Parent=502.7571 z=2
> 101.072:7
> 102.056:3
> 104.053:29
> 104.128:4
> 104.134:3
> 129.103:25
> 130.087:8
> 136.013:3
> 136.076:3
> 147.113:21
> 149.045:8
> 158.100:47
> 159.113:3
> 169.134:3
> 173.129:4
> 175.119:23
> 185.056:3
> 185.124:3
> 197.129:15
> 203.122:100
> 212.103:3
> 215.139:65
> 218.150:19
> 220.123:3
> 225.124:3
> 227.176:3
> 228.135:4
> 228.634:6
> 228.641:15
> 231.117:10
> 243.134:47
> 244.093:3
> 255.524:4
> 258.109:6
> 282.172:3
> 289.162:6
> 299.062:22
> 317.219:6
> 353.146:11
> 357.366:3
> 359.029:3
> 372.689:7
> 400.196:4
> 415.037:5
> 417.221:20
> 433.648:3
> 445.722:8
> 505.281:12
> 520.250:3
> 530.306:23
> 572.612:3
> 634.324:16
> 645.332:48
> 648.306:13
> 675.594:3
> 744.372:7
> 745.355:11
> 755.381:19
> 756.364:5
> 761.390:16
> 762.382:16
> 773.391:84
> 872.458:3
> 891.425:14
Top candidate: LEQEGMVAK
Est. probability: 0.99
Theoretical neutral mass: 1003.5008 Da | Intensity explained: 35% | Cleavages seen: 7 of 8 | Protein's organism: Mus musculus | Neutral mass: 1003.500 Da
Fragment annotation: Q immonium 101.072 | E immonium 102.056 | M immonium 104.053 | y1-H2O 129.103 | y1-NH3 130.087 | y1 147.113 | a2 215.139 | y2 218.150 | b2-H2O 225.124 | b2 243.134 | y3 317.219 | y7-H2O^2 372.689 | y5 505.281 | y6 634.324 | y7-H2O 744.372 | y7-NH3 745.355 | y7 762.382 | y8 891.425

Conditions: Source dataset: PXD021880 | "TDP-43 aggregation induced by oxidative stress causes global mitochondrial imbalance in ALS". Source organism: Mus musculus. The proteins underwent trypsin digestion. The data come from Q Exactive HF. Note that fragments of known charge are reported as if singly charged.